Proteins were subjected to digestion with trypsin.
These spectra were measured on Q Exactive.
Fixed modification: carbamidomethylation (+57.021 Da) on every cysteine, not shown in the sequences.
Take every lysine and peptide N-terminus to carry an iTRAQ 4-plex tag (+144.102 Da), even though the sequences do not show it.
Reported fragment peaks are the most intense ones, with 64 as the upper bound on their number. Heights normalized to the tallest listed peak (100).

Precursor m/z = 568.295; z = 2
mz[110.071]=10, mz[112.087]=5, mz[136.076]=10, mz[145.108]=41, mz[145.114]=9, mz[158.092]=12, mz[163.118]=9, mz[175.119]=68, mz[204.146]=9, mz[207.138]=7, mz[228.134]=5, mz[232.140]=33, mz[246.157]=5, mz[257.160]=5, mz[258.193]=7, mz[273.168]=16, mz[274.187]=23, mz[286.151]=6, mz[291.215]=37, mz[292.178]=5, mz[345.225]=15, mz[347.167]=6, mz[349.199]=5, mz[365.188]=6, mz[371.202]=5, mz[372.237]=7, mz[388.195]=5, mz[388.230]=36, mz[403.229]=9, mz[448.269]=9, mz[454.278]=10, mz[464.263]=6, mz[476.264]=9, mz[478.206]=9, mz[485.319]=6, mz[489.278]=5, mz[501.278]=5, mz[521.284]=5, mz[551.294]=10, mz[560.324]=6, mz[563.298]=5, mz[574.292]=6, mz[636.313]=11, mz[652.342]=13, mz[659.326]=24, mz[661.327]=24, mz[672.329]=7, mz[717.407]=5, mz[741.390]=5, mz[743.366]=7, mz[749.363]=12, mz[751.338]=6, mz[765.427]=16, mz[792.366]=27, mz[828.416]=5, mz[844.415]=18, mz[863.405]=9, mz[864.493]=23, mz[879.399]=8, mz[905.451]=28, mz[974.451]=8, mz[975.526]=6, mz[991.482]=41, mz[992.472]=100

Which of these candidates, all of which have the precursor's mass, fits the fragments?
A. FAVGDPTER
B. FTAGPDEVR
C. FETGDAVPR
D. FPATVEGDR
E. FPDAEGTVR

FTAGPDEVR, choice B.

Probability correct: 99%
Fragment annotation: imm(R-NH3) (112.087); cleaved tag (145.108); y1-NH3 (158.092); y1 (175.119); y2-NH3 (257.160); y2 (274.187); b1 (292.178); y3 (403.229); b3 (464.263); b4 (521.284); y6 (672.329); y7 (743.366); y8 (844.415)